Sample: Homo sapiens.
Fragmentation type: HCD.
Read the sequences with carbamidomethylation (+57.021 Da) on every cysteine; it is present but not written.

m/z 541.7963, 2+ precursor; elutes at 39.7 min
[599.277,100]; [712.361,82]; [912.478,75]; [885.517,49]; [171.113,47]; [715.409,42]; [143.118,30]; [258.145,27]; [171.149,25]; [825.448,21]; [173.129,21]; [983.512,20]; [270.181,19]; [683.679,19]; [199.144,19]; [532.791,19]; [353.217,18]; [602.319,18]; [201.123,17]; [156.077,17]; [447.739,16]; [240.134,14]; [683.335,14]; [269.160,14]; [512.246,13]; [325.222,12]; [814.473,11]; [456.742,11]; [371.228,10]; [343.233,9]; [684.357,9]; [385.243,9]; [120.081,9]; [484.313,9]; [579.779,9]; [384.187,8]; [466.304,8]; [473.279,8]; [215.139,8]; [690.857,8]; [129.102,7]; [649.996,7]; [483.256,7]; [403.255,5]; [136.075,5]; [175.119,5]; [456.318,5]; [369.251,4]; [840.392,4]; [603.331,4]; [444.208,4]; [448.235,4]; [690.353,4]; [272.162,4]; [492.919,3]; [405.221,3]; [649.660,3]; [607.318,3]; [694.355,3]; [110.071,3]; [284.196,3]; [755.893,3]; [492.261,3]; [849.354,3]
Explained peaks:
156.077  y1 +H
269.160  y2 +I
384.187  y3 +D
512.246  y4 +Q
599.277  y5 +S
712.361  y6 +L
825.448  y7 +L
912.478  y8 +S
456.742  y8++
983.512  y9 +A
492.261  y9++
171.113  b2 +VA
258.145  b3 +S
371.228  b4 +L
484.313  b5 +L
694.355  y6-H2O
447.739  y8-H2O++
483.256  y9-H2O++
240.134  b3-H2O
353.217  b4-H2O
466.304  b5-H2O
143.118  a2
343.233  a4
456.318  a5
532.791  prec-H2O++
173.129  internal-SL-CO
201.123  internal-SL
272.162  internal-ASL
385.243  internal-ASLL
444.208  internal-LSQD
110.071  imm(H)
First choice: VASLLSQDIH
Confidence in the match: firm
PTMs: none; Error: +1.2 ppm; Explained intensity: 65%; From protein: Advillin (AVIL, O75366); Taxon: Homo sapiens; Measured neutral mass: 1081.578 Da; Stretches of unproven order: none